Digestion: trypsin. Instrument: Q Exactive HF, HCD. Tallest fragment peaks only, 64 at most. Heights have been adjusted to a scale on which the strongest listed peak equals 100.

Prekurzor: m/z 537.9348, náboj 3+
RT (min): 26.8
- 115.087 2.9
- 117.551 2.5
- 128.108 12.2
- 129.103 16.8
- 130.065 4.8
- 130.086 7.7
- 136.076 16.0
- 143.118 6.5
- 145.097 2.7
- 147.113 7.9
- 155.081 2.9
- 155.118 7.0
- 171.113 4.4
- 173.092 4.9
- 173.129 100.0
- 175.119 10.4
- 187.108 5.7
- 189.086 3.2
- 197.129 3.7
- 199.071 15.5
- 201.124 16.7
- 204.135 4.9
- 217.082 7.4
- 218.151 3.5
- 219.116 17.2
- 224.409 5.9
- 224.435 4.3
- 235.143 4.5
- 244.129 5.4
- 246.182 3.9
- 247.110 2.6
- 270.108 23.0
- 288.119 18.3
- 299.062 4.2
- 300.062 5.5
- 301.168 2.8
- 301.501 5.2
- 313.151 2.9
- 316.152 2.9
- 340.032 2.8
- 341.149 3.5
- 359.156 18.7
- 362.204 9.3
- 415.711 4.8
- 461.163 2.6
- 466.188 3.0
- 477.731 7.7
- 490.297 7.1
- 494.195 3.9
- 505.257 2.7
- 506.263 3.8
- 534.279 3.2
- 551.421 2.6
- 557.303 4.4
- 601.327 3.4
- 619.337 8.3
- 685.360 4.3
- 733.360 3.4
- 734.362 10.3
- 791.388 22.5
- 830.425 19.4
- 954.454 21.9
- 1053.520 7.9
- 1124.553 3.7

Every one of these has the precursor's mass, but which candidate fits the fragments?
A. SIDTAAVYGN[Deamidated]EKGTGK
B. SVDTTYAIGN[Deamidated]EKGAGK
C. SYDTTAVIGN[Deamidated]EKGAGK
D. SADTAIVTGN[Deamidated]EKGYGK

A fits best.

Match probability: 99%
What each peak is: y1 +K 147.113, y2 +G 204.135, y4 +GT 362.204, y5 +K 490.297, y6 +E 619.337, y7 +N[Deamidated] 734.362, y8 +G 791.388, y9 +Y 954.454, y9²⁺ 477.731, y10 +V 1053.520, y11 +A 1124.553, b2 +SI 201.124, b3 +D 316.152, y1-H2O 129.103, y1-NH3 130.086, y2-NH3 187.108, y4-NH3²⁺ 173.092, y6-H2O 601.327, y6-H2O²⁺ 301.168, a2 173.129, int(AV-CO) 143.118, int(AV) 171.113, int(DT-CO) 189.086, int(DT-H2O) 199.071, int(DT) 217.082, int(TAA) 244.129, int(DTA-H2O) 270.108, int(DTA) 288.119, int(DTAA) 359.156, Y immonium 136.076